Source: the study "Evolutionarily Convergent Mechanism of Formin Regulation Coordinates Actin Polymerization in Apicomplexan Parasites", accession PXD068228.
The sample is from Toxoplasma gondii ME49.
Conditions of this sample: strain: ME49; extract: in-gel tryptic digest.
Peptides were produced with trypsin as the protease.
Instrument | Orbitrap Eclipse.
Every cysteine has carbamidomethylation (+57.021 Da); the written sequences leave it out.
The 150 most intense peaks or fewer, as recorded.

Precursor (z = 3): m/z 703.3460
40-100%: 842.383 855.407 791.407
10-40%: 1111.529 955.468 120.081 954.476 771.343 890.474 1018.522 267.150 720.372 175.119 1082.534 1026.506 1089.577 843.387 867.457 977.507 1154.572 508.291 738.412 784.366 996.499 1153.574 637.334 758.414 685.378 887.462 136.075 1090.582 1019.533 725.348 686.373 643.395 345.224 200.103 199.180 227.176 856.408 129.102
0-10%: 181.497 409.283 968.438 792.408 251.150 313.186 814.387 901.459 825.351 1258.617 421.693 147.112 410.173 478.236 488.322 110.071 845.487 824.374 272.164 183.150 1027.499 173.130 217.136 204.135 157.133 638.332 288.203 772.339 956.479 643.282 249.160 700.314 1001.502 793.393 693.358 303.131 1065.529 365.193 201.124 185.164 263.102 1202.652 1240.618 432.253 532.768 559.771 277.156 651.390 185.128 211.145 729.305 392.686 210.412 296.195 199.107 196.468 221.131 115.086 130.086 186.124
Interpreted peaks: 175.119: y1; 288.203: y2; 345.224: y3; 508.291: y4; 637.334: y5; 784.366: y6; 392.686: y6^2; 855.407: y7; 954.476: y8; 1082.534: y9; 1153.574: y10; 251.150: b2; 365.193: b3; 643.282: b5; 700.314: b6; 771.343: b7; 842.383: b8; 421.693: b8^2; 955.468: b9; 478.236: b9^2; 1026.506: b10; 1154.572: b11; 720.372: y6-64; 791.407: y7-64; 890.474: y8-64; 532.768: y9-18^2; 1089.577: y10-64; 1202.652: y11-64; 824.374: b8-18; 825.351: b8-17; 814.387: a8; 157.133: AI-28 internal; 185.128: AI internal; 200.103: AQ internal; 313.186: IAQ internal; 110.071: Imm-H; 136.075: Imm-Y; 638.332: y5 M+1; 792.408: y7-64 M+1; 843.387: b8 M+1; 856.408: y7 M+1; 956.479: b9 M+1; 1090.582: y10-64 M+1
Leading candidate: LHNYDGAAIAQVAM(ox)EYGLR
Conf.: very strong
Chemical formula: C92H142N26O29S
Error: +0.2 ppm
Cleavages seen: 16 of 18
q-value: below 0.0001
Observed mass: 2107.016 Da
Stretches of unproven order: L1-H2, Y4-D5